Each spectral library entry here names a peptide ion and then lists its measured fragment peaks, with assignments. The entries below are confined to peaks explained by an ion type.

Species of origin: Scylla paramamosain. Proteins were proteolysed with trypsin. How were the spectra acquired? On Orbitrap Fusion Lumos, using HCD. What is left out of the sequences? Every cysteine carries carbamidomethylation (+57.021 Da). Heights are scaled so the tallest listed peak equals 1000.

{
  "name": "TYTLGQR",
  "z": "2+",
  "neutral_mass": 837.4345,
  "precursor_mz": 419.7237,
  "mass_to_charge": [101.071, 112.087, 136.076, 157.108, 158.092, 175.119, 186.087, 187.144, 197.128, 215.139, 237.123, 247.107, 265.118, 286.150, 303.177, 343.172, 360.198, 456.256, 473.282, 574.330, 737.392],
  "abundance": [160, 81, 490, 53, 166, 676, 81, 157, 65, 57, 1000, 51, 121, 90, 214, 116, 265, 55, 237, 548, 47],
  "label": ["imm(Q)", "imm(R-NH3)", "imm(Y)", "y1-H2O", "y1-NH3", "y1", "int GQ", "int TL-CO", "int TL-H2O", "int TL", "a2", "b2-H2O", "b2", "y2-NH3", "y2", "y3-NH3", "y3", "y4-NH3", "y4", "y5", "y6"]
}
How sure: 99%

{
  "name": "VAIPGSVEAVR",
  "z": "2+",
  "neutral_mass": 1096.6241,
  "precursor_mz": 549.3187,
  "mass_to_charge": [127.087, 143.118, 155.081, 158.092, 171.113, 175.119, 242.113, 341.181, 345.224, 407.724, 470.224, 474.266, 541.260, 573.334, 660.366, 699.377, 717.388, 796.429, 797.414, 814.440, 927.522, 998.560],
  "abundance": [253, 113, 86, 42, 223, 222, 81, 41, 103, 142, 41, 91, 48, 68, 170, 31, 483, 36, 48, 1000, 32, 32],
  "label": ["int PG-CO", "a2", "int PG", "y1-NH3", "b2", "y1", "int PGS", "int PGSV", "y3", "y8++", "int PGSVE", "y4", "int PGSVEA", "y5", "y6", "y7-H2O", "y7", "y8-H2O", "y8-NH3", "y8", "y9", "y10"]
}
How sure: 99%

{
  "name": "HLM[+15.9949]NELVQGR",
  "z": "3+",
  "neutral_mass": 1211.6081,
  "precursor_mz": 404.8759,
  "mass_to_charge": [101.071, 102.055, 110.071, 112.087, 158.092, 175.119, 215.114, 223.155, 228.134, 232.140, 251.150, 262.086, 334.187, 342.188, 343.172, 360.198, 380.175, 391.127, 398.185, 442.240, 448.229, 459.266, 484.233, 512.228, 572.351, 577.272, 613.275, 623.260, 641.270],
  "abundance": [72, 263, 707, 81, 270, 446, 83, 425, 149, 241, 652, 50, 77, 95, 247, 691, 157, 53, 107, 49, 93, 1000, 102, 368, 256, 116, 110, 53, 271],
  "label": ["imm(Q)", "imm(E)", "imm(H)", "imm(R-NH3)", "y1-NH3", "y1", "y2-NH3", "a2", "int VQ", "y2", "b2", "int M[+15.9949]N", "b3-CH4SO", "y3-H2O", "y3-NH3", "y3", "b3-H2O", "int M[+15.9949]NE", "b3", "y4-NH3", "b4-CH4SO", "y4", "a4", "b4", "y5", "b5-CH4SO", "a5", "b5-H2O", "b5"]
}
How sure: 99%

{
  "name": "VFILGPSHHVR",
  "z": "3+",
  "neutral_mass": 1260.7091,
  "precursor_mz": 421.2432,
  "mass_to_charge": [110.071, 112.087, 120.081, 127.087, 143.118, 155.081, 158.092, 171.112, 175.119, 199.180, 209.139, 219.149, 227.175, 233.165, 237.134, 247.144, 261.159, 274.187, 274.656, 275.125, 309.167, 318.172, 366.698, 394.220, 395.209, 411.246, 451.751, 531.277, 548.304, 635.336, 732.388, 772.383, 789.410, 902.494],
  "abundance": [430, 60, 1000, 203, 56, 91, 116, 57, 533, 285, 53, 519, 94, 260, 77, 197, 79, 223, 192, 57, 56, 87, 194, 108, 304, 391, 58, 48, 276, 360, 168, 82, 634, 242],
  "label": ["imm(H)", "imm(R-NH3)", "imm(F)", "int GP-CO", "int LG-CO", "int GP", "y1-NH3", "int LG", "y1", "int IL-CO", "int HV-CO", "a2", "int IL", "int FI-CO", "int HV", "b2", "int FI", "y2", "y4++", "int HH", "y5-H2O++", "y5++", "y6++", "y3-NH3", "y7++", "y3", "y8++", "y4-NH3", "y4", "y5", "y6", "y7-NH3", "y7", "y8"]
}
How sure: 99%

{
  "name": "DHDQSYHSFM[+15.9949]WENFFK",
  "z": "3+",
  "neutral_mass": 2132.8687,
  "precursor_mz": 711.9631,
  "mass_to_charge": [101.071, 102.055, 110.071, 120.081, 129.102, 130.086, 136.076, 147.113, 159.091, 225.098, 235.082, 244.092, 253.093, 294.181, 350.109, 368.120, 430.173, 476.680, 485.686, 496.177, 555.291, 565.199, 583.209, 632.737, 718.276, 728.263, 746.268],
  "abundance": [61, 100, 1000, 782, 272, 132, 296, 167, 290, 174, 63, 84, 405, 147, 72, 118, 48, 67, 56, 60, 52, 75, 61, 56, 49, 85, 62],
  "label": ["imm(Q)", "imm(E)", "imm(H)", "imm(F)", "y1-H2O", "y1-NH3", "imm(Y)", "y1", "imm(W)", "a2", "b2-H2O", "int DQ", "b2", "y2", "b3-H2O", "b3", "int WEN", "b8-H2O++", "b8++", "b4", "y4", "b5-H2O", "b5", "b10++", "a6", "b6-H2O", "b6"]
}
How sure: 99%